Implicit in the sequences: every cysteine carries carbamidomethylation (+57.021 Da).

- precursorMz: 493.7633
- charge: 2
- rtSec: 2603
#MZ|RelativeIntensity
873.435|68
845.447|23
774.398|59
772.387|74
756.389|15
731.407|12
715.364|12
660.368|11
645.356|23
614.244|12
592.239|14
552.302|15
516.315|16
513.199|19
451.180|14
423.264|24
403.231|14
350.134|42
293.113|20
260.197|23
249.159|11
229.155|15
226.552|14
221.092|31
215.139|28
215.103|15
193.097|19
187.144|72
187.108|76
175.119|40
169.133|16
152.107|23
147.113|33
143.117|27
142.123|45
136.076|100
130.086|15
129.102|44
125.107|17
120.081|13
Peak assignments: 147.113: y1 +K, 260.197: y2 +I, 423.264: y3 +Y, 552.302: y4 +E, 715.364: y5 +Y, 772.387: y6 +G, 873.435: y7 +T, 215.139: b2 +LT, 129.102: y1-H2O, 130.086: y1-NH3, 187.144: a2, 350.134: int. GYE, 451.180: int. TGYE, 513.199: int. GYEY, 136.076: immonium Y
Best match: LTGYEYIK, 99%
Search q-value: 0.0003 | Observed mass: 985.512 Da

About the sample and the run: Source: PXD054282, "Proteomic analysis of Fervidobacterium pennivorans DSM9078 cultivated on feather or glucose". The sample was obtained from Fervidobacterium pennivorans DSM 9078. Experimental condition: strain: DSM 9078; genome: CP003260. Proteolytic enzyme: trypsin. Recorded on Orbitrap Exploris 480.